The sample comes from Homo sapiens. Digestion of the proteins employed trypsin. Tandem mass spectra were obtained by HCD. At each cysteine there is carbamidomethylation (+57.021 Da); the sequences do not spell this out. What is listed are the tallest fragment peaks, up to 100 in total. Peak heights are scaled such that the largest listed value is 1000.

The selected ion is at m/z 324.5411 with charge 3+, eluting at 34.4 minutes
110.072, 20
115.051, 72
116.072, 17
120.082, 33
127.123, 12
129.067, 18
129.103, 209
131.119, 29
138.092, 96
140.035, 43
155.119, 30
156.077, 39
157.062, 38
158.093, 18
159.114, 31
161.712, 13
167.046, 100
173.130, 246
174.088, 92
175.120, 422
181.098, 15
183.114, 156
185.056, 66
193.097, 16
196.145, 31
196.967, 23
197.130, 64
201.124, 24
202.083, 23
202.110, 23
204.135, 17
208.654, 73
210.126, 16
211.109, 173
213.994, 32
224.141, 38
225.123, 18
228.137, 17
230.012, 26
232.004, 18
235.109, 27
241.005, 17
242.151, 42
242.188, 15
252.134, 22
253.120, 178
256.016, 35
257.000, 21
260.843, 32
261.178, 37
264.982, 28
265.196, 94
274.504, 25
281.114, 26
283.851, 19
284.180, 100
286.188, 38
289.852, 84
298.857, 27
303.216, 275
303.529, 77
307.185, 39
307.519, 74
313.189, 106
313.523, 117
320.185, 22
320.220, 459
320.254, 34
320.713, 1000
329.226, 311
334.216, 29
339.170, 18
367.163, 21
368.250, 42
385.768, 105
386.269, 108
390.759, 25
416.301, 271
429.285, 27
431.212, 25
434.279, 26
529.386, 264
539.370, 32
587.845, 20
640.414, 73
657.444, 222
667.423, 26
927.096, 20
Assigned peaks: 320.71 is y5-NH3(2+); 175.12 is y1; 329.23 is y5(2+); 303.22 is y2; 416.30 is y3; 529.39 is y4; 173.13 is internal SI-CO; 657.44 is y5; 183.11 is internal SI-H2O; 385.77 is y6(2+); 265.20 is y4(2+); 174.09 is a2; 640.41 is y5-NH3; 208.65 is y3(2+); 185.06 is b2-NH3; 242.15 is internal IQ; 286.19 is y2-NH3; 429.29 is y7(2+); 201.12 is internal SI; 202.08 is b2; 158.09 is y1-NH3; 242.19 is internal LK
First choice: NSIQLLKR
Reliability: 99%
Mass error: +9.4 ppm
Bond coverage: 7 of 7
Protein: Tyrosine-protein kinase FRK (FRK, P42685)
Observed mass: 970.601 Da
Residues whose order the peaks leave open: none